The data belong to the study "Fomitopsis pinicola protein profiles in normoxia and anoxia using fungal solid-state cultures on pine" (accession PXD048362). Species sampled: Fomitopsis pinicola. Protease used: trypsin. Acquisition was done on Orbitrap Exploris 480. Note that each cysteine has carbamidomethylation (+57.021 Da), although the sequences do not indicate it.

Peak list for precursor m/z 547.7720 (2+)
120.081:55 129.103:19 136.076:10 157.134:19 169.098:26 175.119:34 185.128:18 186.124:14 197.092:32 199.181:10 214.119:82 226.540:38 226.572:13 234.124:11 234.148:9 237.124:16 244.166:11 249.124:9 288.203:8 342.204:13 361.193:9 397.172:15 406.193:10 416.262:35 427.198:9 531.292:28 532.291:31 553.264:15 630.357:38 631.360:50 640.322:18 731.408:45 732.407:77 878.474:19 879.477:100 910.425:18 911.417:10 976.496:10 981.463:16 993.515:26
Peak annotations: {"120.081": "imm F", "129.103": "y1-H2O+", "157.134": "a2+", "185.128": "b2+", "234.148": "y2+", "406.193": "y4+", "553.264": "y5+", "910.425": "y8+", "981.463": "y9+"}
Match: IADELFGDSK 99%
Mods: none
Calculated monoisotopic mass: 1093.5292 Da
Precursor error: +0.3 ppm
Backbone bonds with an ion: 5 of 9
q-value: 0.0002
Observed mass: 1093.529 Da
Order taken from the database: D3-L5, G7-D8, S9-K10
Further peaks fit a co-eluting peptide: VNFTVDQIR, 2+, precursor 546.30. Ions: y1+ 175.119, b2+ 214.119, y2+ 288.203, y3+ 416.262, y4+ 531.292, y6+ 731.408, y7+ 878.474